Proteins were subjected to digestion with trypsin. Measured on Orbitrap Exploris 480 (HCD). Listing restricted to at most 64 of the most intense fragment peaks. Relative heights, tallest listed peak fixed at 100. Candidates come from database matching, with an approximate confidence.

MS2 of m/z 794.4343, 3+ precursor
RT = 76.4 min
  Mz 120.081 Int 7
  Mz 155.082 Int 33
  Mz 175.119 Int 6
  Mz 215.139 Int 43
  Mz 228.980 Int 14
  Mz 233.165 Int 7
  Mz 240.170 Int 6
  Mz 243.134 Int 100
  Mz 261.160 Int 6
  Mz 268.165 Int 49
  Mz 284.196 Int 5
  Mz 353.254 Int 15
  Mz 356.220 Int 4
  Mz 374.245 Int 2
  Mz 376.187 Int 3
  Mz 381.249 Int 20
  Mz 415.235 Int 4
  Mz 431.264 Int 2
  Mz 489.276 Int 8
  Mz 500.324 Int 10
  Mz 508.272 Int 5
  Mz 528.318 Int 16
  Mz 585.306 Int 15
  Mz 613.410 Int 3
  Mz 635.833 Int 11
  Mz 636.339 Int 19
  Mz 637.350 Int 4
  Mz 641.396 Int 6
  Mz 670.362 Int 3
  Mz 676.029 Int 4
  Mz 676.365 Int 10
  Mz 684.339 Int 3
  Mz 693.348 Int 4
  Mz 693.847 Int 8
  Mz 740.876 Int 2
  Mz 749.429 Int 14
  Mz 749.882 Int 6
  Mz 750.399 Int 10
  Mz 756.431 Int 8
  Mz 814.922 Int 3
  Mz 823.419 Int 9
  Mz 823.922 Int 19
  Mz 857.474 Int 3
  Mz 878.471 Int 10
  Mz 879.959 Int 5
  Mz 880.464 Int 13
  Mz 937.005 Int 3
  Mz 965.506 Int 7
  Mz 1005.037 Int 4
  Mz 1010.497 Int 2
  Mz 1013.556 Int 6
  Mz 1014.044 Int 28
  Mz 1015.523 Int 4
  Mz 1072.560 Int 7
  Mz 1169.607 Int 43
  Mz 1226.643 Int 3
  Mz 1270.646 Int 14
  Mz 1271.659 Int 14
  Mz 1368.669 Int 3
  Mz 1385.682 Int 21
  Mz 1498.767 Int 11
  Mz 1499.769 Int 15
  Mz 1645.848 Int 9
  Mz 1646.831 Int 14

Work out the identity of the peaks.
175.119: y1+ +R
489.276: y4+ +SNL
636.339: y5+ +F
749.429: y6+ +L
878.471: y7+ +E
1015.523: y8+ +H
508.272: y8++
1072.560: y9+ +G
1169.607: y10+ +P
585.306: y10++
1270.646: y11+ +T
635.833: y11++
1385.682: y12+ +D
693.348: y12++
1498.767: y13+ +I
749.882: y13++
1645.848: y14+ +F
823.419: y14++
879.959: y15++ +L
1013.556: y18++ +PGL
676.029: y18+++
243.134: b2+ +LE
356.220: b3+ +I
1368.669: y12-NH3+
684.339: y12-H2O++
740.876: y13-H2O++
814.922: y14-NH3++
1005.037: y18-NH3++
215.139: a2+
155.082: PG internal
233.165: LF-CO internal
261.160: LF internal
268.165: IPG internal
284.196: GLL internal
374.245: LLF internal
376.187: FID internal
381.249: IPGL internal
431.264: GLLF internal
528.318: PGLLF internal
120.081: immonium F
1271.659: y11+ 13C
1499.769: y13+ 13C

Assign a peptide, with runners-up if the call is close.
LEIPGLLFIDTPGHELFSNLR
Posterior probability: 0.99
Not ruled out: none close